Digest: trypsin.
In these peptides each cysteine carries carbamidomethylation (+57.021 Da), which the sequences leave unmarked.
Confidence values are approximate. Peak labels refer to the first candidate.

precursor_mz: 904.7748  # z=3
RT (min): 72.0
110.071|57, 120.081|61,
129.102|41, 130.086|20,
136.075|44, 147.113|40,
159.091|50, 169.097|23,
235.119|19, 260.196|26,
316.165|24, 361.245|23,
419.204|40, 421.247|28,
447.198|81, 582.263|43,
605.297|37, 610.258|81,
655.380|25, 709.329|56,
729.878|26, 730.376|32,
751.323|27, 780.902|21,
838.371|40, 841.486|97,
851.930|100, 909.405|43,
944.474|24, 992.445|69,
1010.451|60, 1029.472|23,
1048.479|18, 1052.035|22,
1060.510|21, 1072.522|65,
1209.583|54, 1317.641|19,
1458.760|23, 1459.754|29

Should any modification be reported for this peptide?
Yes, the peptide has cyclisation to pyroglutamate on the N-terminus.

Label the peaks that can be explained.
m/z 147.113: y1
m/z 260.196: y2
m/z 361.245: y3
m/z 655.380: y5
m/z 1072.522: y9
m/z 1209.583: y10
m/z 605.297: y10 2+
m/z 851.930: y14 2+
m/z 1052.035: y18 2+
m/z 447.198: b4
m/z 610.258: b5
m/z 709.329: b6
m/z 838.371: b7
m/z 909.405: b8
m/z 1010.451: b9
m/z 1317.641: b12
m/z 1029.472: b18 2+
m/z 129.102: y1-H2O
m/z 130.086: y1-NH3
m/z 992.445: b9-H2O
m/z 419.204: a4
m/z 582.263: a5
m/z 235.119: internal PH
m/z 110.071: H immonium
m/z 120.081: F immonium
m/z 136.075: Y immonium
m/z 159.091: W immonium

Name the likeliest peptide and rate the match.
(pyro)-QTPHYVEATPPLWHSQSDFFTLK [0.99]